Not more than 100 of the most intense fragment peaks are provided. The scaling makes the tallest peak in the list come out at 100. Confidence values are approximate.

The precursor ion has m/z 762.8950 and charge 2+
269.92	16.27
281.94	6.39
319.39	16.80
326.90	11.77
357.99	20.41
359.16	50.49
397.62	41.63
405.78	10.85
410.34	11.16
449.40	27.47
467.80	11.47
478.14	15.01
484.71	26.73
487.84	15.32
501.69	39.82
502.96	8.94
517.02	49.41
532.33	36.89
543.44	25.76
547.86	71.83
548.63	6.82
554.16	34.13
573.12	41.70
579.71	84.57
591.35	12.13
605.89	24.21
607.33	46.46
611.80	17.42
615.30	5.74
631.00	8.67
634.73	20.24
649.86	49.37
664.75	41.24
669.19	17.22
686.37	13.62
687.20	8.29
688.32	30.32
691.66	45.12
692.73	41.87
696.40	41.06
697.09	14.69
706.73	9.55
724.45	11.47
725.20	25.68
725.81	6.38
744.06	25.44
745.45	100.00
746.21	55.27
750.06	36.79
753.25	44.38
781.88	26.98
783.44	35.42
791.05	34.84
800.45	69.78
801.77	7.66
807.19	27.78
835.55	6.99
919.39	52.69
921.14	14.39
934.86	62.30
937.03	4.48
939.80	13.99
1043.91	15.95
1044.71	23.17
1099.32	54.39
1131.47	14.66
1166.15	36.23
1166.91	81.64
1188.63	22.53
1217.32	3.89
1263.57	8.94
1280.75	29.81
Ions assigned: 359.16 (y(3) +DPK); 573.12 (y(5) +TI); 800.45 (y(7) +IN); 1099.32 (y(9) +WI); 725.20 (b(5)); 669.19 (y(6)-H2O); 1263.57 (b(10)-H2O); 697.09 (a(5))
Proposed peptides:
#1 YFDWIINTIDPK - fairly confident, 90%
Theoretical neutral mass: 1523.7660 Da
Explained intensity: 14%
Bond coverage: 4 of 11
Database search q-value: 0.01
Species: Trichococcus patagoniensis
Measured neutral mass: 1523.775 Da

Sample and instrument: Taxon: Trichococcus patagoniensis. Sample details: strain: DSM 18806T; material: cells; treatment: growth at 30 °C; extract: French press lysate, in-gel tryptic digest; fraction: gel slice c. Enzyme: trypsin. For these measurements the instrument was LTQ Orbitrap and fragmentation was done by CID. MS2 resolution: low (0.5 m/z tolerance).